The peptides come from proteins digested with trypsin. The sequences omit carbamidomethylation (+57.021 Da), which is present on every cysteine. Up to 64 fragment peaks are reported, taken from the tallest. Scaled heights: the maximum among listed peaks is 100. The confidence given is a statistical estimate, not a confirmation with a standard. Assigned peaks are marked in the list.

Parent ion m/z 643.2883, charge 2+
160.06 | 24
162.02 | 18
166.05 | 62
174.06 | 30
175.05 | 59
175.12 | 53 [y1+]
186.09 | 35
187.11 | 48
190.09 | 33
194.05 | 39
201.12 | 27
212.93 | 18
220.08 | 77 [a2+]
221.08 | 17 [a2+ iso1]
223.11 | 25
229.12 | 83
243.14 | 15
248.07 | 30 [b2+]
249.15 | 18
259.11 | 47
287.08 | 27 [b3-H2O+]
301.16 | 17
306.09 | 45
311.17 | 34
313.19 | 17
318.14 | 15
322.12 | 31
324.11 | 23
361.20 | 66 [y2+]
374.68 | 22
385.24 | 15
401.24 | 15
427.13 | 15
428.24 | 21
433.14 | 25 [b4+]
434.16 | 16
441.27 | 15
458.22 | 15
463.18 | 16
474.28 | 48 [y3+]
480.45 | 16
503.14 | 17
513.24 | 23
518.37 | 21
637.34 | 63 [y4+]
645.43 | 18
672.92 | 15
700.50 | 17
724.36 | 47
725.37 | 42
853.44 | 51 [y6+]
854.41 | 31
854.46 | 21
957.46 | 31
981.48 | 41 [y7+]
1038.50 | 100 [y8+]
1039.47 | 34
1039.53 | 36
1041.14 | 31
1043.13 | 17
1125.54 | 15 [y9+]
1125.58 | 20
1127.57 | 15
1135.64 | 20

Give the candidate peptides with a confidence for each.
1) CSGQESYLWR [99%]

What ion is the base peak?
The signal at m/z 1038.50 corresponds to y8+, namely the last 8 residues (GQESYLWR), charge 1+.

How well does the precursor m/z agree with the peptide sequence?
m/z (calc) = 643.2851; error = +4.9 ppm.